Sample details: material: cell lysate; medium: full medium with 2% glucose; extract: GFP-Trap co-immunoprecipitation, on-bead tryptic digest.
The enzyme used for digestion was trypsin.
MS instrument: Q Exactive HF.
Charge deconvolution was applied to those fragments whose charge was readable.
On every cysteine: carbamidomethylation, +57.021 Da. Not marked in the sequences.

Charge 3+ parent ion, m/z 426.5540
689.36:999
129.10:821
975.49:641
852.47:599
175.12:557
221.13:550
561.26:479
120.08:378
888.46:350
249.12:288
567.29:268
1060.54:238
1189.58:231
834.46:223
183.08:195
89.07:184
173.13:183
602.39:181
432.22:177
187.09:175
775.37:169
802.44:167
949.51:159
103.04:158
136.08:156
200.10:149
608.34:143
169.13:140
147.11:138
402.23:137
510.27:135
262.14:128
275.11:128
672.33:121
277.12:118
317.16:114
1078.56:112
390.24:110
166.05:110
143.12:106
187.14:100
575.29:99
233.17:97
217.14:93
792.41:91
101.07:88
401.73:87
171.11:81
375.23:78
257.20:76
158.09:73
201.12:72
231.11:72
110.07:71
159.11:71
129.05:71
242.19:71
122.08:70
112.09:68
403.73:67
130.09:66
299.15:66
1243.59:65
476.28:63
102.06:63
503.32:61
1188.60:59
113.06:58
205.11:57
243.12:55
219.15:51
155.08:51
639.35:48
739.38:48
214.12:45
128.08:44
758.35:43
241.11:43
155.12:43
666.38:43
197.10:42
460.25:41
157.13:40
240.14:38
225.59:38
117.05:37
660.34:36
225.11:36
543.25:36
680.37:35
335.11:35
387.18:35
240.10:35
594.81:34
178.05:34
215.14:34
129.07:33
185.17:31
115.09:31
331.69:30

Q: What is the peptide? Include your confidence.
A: AQEFIKEQER
Estimated probability: 0.99

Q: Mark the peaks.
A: 101.07 is imm Q, 102.06 is imm E, 112.09 is imm R-NH3, 120.08 is imm F, 158.09 is y1-NH3, 175.12 is y1, 183.08 is b2-NH3, 200.10 is b2, 401.73 is y6^2, 432.22 is y3, 543.25 is y4-H2O, 561.26 is y4, 594.81 is y9-H2O^2, 672.33 is y5-NH3, 689.36 is y5, 802.44 is y6, 949.51 is y7, 1060.54 is y8-H2O, 1078.56 is y8, 1188.60 is y9-H2O, 1189.58 is y9-NH3